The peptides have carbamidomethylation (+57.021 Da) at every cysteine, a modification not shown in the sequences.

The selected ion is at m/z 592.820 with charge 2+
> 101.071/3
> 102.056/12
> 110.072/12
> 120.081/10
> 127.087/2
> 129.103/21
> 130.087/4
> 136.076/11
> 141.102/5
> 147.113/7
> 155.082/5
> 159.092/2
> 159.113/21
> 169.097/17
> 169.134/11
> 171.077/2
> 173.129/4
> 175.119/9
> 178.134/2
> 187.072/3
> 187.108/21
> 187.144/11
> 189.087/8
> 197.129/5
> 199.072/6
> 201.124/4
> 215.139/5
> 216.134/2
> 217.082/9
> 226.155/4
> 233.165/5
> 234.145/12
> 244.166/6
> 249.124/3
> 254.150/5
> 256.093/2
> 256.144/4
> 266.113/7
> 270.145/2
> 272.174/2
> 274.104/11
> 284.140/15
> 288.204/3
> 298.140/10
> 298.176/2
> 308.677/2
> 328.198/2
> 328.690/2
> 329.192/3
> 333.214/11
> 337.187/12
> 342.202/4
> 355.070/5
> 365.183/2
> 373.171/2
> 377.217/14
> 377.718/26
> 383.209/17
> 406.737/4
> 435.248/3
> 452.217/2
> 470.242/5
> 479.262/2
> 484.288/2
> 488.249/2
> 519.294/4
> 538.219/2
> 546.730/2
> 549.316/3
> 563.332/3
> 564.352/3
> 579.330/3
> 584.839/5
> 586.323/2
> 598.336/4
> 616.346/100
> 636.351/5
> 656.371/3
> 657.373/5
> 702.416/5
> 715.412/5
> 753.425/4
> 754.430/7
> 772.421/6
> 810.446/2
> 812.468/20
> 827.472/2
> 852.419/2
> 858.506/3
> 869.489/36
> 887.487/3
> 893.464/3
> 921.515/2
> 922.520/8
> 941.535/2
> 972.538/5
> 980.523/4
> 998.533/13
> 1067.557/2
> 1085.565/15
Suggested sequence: VSEGPVPWVSK, 99%
Monoisotopic mass: 1183.6237 Da; Intensity explained: 63%; Cleavages seen: 10 of 10; Protein's organism: Homo sapiens; Order not fixed by the main ion series: none
Ion assignments: imm E at 102.056, int. GP-CO at 127.087, y1-H2O+ at 129.103, y1-NH3+ at 130.087, y1+ at 147.113, int. GP at 155.082, imm W at 159.092, a2+ at 159.113, b2-H2O+ at 169.097, int. PV-CO at 169.134, int. EG at 187.072, b2+ at 187.108, int. SE-CO at 189.087, int. PV at 197.129, int. SE-H2O at 199.072, y2-H2O+ at 216.134, int. SE at 217.082, y2+ at 234.145, int. GPV at 254.150, int. SEG-H2O at 256.093, int. PW-CO at 256.144, int. SEG at 274.104, int. PW at 284.140, b3-H2O+ at 298.140, y5++ at 308.677, y3+ at 333.214, b4+ at 373.171, int. VPW at 383.209, y7++ at 406.737, y8++ at 435.248, b5-H2O+ at 452.217, int. PWVS at 470.242, y4+ at 519.294, int. PVPWV at 579.330, y5-H2O+ at 598.336, y5+ at 616.346, y6+ at 715.412, y7+ at 812.468, b8+ at 852.419, y8+ at 869.489, y9-H2O+ at 980.523, y9+ at 998.533, y10-H2O+ at 1067.557, y10+ at 1085.565

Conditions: Derived from Homo sapiens. Recorded for this sample: material: bladder tissue; method: LC-MS/MS, Q Exactive HF. How were the ions fragmented? By HCD.